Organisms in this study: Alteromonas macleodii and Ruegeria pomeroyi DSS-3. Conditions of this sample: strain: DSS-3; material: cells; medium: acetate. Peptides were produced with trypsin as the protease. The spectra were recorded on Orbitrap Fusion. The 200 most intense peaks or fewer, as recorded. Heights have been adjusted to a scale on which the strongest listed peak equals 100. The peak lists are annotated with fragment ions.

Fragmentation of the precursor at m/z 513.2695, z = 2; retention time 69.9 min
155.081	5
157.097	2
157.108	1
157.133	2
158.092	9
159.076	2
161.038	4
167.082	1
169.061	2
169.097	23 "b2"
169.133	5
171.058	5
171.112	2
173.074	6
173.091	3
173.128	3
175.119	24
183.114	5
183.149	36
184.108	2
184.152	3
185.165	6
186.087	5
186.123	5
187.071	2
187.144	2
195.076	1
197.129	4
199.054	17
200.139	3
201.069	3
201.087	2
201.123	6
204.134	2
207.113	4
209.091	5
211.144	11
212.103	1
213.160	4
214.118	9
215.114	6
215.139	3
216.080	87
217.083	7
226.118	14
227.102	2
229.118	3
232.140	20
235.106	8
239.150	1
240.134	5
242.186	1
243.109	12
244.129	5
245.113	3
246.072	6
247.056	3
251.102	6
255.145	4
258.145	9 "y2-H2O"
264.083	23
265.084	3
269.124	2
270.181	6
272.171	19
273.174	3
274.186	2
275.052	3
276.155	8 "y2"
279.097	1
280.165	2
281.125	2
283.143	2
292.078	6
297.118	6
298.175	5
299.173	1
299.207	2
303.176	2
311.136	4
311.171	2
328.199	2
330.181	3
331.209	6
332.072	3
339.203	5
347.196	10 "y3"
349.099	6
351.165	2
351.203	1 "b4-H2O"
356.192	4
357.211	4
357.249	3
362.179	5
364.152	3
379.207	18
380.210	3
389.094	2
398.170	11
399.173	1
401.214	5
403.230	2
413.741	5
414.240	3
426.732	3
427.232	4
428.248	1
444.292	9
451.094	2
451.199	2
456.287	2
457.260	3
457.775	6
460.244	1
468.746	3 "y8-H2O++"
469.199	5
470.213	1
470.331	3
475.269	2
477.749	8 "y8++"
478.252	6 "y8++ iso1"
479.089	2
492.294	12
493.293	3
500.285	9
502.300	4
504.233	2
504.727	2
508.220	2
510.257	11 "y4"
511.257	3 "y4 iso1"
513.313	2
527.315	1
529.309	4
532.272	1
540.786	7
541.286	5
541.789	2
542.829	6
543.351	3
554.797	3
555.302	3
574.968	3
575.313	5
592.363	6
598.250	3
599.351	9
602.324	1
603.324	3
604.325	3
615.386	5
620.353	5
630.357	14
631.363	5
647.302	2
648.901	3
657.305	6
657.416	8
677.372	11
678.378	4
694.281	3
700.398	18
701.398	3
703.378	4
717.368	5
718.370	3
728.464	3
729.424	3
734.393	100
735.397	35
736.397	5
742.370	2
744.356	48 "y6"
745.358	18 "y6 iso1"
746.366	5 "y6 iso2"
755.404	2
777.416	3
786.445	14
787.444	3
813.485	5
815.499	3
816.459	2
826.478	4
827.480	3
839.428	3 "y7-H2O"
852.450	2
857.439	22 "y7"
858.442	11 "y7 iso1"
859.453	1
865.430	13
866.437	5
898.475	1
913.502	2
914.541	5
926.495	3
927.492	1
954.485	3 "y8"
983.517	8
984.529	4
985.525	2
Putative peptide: APISFYAEK 0.90
Modifications: none
Formula: C49H72N10O14
Theoretical neutral mass: 1024.5229 Da
Error: +1.5 ppm
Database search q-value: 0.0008
Protein: Uncharacterized protein (SPOA0123, Q5LLA3)
Species: Ruegeria pomeroyi
Residues the ladder does not order: S4-F5, E8-K9
Probably mixed in: C(+57.02)MGGQIFGR, 2+, precursor 513.24. Ions: y1 at 175.119, y2 at 232.140, b2 at 292.078, b3 at 349.099, y3 at 379.207, y4 at 492.294, y5 at 620.353, y6 at 677.372, y7 at 734.393, y8 at 865.430